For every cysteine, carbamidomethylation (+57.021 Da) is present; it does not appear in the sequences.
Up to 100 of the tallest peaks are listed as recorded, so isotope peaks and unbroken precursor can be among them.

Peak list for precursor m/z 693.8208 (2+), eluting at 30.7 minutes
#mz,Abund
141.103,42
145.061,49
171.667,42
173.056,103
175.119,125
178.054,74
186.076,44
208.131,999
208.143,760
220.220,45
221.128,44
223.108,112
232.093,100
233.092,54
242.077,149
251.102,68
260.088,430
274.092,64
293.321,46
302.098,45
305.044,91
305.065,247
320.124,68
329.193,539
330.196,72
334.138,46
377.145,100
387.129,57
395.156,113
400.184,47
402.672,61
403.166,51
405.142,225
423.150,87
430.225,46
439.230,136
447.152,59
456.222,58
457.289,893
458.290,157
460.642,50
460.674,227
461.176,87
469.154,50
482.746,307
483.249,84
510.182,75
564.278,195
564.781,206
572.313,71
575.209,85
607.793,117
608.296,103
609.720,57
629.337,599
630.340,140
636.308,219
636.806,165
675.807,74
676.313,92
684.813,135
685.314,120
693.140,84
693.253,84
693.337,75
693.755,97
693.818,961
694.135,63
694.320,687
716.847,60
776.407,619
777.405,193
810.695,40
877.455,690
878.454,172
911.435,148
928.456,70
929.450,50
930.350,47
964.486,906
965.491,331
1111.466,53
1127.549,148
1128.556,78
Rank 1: DGSYSTFGDKPGR (0.99)
Modified residues: none
Formula: C59H87N17O22
Intensity explained: 70%
Stretches of unproven order: P11-G12
Peak identities:
* 175.119 = y_1
* 329.193 = y_3
* 457.289 = y_4
* 572.313 = y_5
* 629.337 = y_6
* 776.407 = y_7
* 877.455 = y_8
* 439.230 = y_8++
* 964.486 = y_9
* 482.746 = y_9++
* 1127.549 = y_10
* 564.278 = y_10++
* 607.793 = y_11++
* 636.308 = y_12++
* 173.056 = b_2
* 260.088 = b_3
* 423.150 = b_4
* 510.182 = b_5
* 930.350 = b_9
* 430.225 = y_8-H2O++
* 242.077 = b_3-H2O
* 405.142 = b_4-H2O
* 145.061 = a_2
* 232.093 = a_3
* 395.156 = a_4
* 684.813 = prec-H2O++
* 693.818 = prec++
* 223.108 = int(SY-CO)
* 233.092 = int(SY-H2O)
* 251.102 = int(SY)
* 320.124 = int(FGD)
* 330.196 = y_3 iso1
* 458.290 = y_4 iso1
* 483.249 = y_9++ iso1
* 564.781 = y_10++ iso1
* 608.296 = y_11++ iso1
* 630.340 = y_6 iso1
* 636.806 = y_12++ iso1
* 685.314 = prec-H2O++ iso1
* 694.320 = prec++ iso1
* 777.405 = y_7 iso1
* 878.454 = y_8 iso1
* 965.491 = y_9 iso1
* 1128.556 = y_10 iso1

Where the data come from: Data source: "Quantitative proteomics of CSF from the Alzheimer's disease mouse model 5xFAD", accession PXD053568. The sample originates from Mus musculus. Conditions of this sample: material: cerebrospinal fluid. For digestion, trypsin was used. The instrument in this experiment was Q Exactive HF; ions were fragmented by HCD.